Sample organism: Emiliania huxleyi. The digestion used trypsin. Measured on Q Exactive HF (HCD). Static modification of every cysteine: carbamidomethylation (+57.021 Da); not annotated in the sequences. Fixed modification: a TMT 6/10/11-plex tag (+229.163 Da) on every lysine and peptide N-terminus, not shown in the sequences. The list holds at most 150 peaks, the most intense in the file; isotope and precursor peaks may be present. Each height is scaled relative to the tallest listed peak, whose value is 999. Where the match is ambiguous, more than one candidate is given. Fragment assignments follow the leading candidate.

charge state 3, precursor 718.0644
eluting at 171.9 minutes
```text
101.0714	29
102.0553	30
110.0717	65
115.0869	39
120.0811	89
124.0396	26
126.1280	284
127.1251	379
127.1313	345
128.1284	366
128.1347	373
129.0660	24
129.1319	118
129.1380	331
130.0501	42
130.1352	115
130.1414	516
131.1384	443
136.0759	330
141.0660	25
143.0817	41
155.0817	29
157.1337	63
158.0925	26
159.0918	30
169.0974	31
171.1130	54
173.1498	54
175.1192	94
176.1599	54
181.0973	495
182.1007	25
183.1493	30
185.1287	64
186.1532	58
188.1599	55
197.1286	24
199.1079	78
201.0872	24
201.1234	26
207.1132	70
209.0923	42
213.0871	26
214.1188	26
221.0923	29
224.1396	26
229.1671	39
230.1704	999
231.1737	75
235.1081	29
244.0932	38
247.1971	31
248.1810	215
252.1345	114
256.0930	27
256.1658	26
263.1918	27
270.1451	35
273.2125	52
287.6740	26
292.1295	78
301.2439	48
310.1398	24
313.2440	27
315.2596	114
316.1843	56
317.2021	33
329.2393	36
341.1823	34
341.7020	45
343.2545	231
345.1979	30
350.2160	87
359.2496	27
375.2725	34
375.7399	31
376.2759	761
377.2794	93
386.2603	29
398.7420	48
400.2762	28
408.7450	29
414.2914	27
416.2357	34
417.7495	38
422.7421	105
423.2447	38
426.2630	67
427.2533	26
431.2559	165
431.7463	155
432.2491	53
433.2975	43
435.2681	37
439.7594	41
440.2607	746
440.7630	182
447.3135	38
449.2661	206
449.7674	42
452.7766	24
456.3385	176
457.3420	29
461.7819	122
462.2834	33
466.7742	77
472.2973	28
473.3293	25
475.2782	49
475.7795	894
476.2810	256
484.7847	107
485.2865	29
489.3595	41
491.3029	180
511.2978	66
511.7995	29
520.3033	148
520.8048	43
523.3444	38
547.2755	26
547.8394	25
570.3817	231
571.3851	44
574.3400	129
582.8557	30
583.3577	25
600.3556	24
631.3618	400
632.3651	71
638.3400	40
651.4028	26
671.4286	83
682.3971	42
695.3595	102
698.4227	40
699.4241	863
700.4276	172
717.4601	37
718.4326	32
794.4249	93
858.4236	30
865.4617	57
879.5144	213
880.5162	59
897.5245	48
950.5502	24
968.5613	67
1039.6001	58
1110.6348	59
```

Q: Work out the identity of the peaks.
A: 376.2759 = y1 +K; 491.3029 = y2 +D; 638.3400 = y3 +M(+15.99); 695.3595 = y4 +G; 858.4236 = y5 +Y; 343.2545 = b1 +I; 456.3385 = b2 +I; 570.3817 = b3 +N; 699.4241 = b4 +E; 897.5245 = b6 +PT; 968.5613 = b7 +A; 1039.6001 = b8 +A; 1110.6348 = b9 +A; 359.2496 = y1-NH3; 574.3400 = y3-CH4SO; 631.3618 = y4-CH4SO; 794.4249 = y5-CH4SO; 865.4617 = y6-CH4SO; 682.3971 = b4-NH3; 879.5144 = b6-H2O; 950.5502 = b7-H2O; 315.2596 = a1; 671.4286 = a4; 214.1188 = int(AAA); 252.1345 = int(PTA-H2O); 256.1658 = int(AAL); 270.1451 = int(PTA); 292.1295 = int(AYG); 341.1823 = int(PTAA); 102.0553 = Imm-E; 136.0759 = Imm-Y; 230.1704 = tag ion; 126.1280 = tag reporter; 127.1251 = tag reporter; 127.1313 = tag reporter; 128.1284 = tag reporter; 128.1347 = tag reporter; 129.1319 = tag reporter; 129.1380 = tag reporter; 130.1352 = tag reporter; 130.1414 = tag reporter; 131.1384 = tag reporter; 231.1737 = tag ion 13C; 377.2794 = y1 13C; 457.3420 = b2 13C; 571.3851 = b3 13C; 632.3651 = y4-CH4SO 13C; 700.4276 = b4 13C; 880.5162 = b6-H2O 13C

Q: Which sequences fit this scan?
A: IINEPTAAALAYGM(+15.99)DK
Reliability: 99%

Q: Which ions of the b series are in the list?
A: b1, b2, b3, b4, b6, b7, b8 and b9.